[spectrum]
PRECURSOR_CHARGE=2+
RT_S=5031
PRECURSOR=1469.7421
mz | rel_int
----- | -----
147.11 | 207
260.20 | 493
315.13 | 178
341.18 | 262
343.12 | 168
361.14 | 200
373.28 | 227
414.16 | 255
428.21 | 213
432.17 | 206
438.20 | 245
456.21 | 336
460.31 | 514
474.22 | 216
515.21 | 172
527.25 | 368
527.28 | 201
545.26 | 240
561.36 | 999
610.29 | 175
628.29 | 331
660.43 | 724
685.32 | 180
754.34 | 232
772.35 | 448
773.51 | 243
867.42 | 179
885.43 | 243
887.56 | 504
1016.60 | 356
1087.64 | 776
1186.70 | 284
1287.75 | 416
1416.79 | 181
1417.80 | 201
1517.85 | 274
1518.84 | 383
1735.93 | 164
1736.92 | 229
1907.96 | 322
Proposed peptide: LGTSDATGSLQGDSMTETVAENIVTSILK
Conf.: very strong, 99%
Modified residues: none | Molecular formula: C122H208N32O49S | Calculated mass: 2937.4489 Da | Matched intensity: 85% | Bond coverage: 18 of 28 | Protein: Synemin (SYNM, O15061) | Position in protein: 620-648 | Taxon: Homo sapiens | Measured neutral mass: 2937.470 Da | Order not fixed by the main ion series: L1-D5, T7-Q11, G12-D13, S14-M15
Assignments: {"y1": 147.11, "y2": 260.20, "y3": 373.28, "y4": 460.31, "y5": 561.36, "y6": 660.43, "y7": 773.51, "y8": 887.56, "y9": 1016.60, "y10": 1087.64, "y11": 1186.70, "y12": 1287.75, "y13": 1416.79, "y14": 1517.85, "y16": 1735.93, "y18": 1907.96, "b5": 474.22, "b6": 545.26, "b4-H2O": 341.18, "b5-H2O": 456.21, "b6-H2O": 527.25, "b7-H2O": 628.29, "b8-H2O": 685.32, "b9-H2O": 772.35, "b10-H2O": 885.43, "internal AEN": 315.13, "internal GTSD": 361.14, "internal AENI": 428.21, "y13 isotope": 1417.80, "y14 isotope": 1518.84, "y16 isotope": 1736.92}

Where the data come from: In terms of species, the sample is from Homo sapiens. The sample: clinical group: histologically normal; time: adult; material: rectum; extract: basic reversed-phase peptide fractionation; method: basic reversed-phase fractionation, LTQ Orbitrap Elite; fraction: 21. The digest was prepared with trypsin. Ion dissociation was performed by HCD.